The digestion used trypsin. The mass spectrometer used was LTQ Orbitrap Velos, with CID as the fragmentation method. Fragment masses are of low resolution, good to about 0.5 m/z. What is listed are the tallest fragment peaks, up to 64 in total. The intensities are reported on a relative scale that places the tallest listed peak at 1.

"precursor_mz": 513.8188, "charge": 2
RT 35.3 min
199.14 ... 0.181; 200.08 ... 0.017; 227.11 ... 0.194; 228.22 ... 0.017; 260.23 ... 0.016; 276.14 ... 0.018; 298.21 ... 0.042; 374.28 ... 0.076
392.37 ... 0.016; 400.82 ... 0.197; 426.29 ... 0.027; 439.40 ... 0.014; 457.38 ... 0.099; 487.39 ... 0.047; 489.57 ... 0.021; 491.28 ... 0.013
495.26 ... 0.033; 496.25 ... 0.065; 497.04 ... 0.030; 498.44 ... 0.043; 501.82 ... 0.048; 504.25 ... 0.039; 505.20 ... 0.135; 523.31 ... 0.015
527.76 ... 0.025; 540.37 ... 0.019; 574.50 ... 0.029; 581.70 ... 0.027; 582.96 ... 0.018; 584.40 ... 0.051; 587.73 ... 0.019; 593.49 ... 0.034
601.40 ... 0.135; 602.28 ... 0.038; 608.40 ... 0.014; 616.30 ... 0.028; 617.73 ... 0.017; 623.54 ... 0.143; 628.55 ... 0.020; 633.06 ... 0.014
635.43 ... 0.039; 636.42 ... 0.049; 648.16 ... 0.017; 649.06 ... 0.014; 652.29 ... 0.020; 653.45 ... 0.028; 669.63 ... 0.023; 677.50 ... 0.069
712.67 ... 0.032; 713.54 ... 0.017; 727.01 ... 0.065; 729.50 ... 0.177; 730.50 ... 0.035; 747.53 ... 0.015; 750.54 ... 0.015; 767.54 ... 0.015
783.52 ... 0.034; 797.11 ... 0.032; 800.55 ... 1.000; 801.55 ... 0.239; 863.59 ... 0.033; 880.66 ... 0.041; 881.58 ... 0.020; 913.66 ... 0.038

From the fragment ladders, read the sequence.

Since the precursor at m/z 513.8188 has charge 2+, its neutral mass is 1025.623 Da.

y ladder from the C-terminus, baseline water + proton = 19.018:
y2 260.23: +241.21 = perhaps K/Q + L/I (order unknown)
y3 374.28: +114.05 = N
y4 487.39: +113.11 = L/I
y5 601.40: +114.01 = N
y6 729.50: +128.10 = K/Q
y7 800.55: +71.05 = A
y8 913.66: +113.11 = L/I
How far from the last y ion to MH+? 112.97 = L/I

b-ion ladder, read starting at the N-terminus, from a single proton (1.007):
b2 227.11: +226.10 = perhaps E + P, or L/I + L/I (order unknown)
b3 298.21: +71.10 = A
b4 426.29: +128.08 = K/Q
b5 540.37: +114.08 = N
b6 653.45: +113.08 = L/I
b7 767.54: +114.09 = N
b8 880.66: +113.12 = L/I
End of the b ladder to MH+ - H2O: 127.96 = K/Q

Match: LLAQNLNIK, calculated mass 1025.623 Da. The ladders do not distinguish L from I or K from Q.

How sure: confident, 99%
Interpreted peaks:
199.14 a2+
227.11 b2+
260.23 y2+
298.21 b3+
374.28 y3+
400.82 y7++
426.29 b4+
457.38 y8++
487.39 y4+
505.20 prec-H2O++
540.37 b5+
584.40 y5-NH3+
601.40 y5+
602.28 y5+ isotope
635.43 b6-H2O+
636.42 b6-NH3+
653.45 b6+
729.50 y6+
730.50 y6+ isotope
767.54 b7+
783.52 y7-NH3+
800.55 y7+
801.55 y7+ isotope
863.59 b8-NH3+
880.66 b8+
881.58 b8+ isotope
913.66 y8+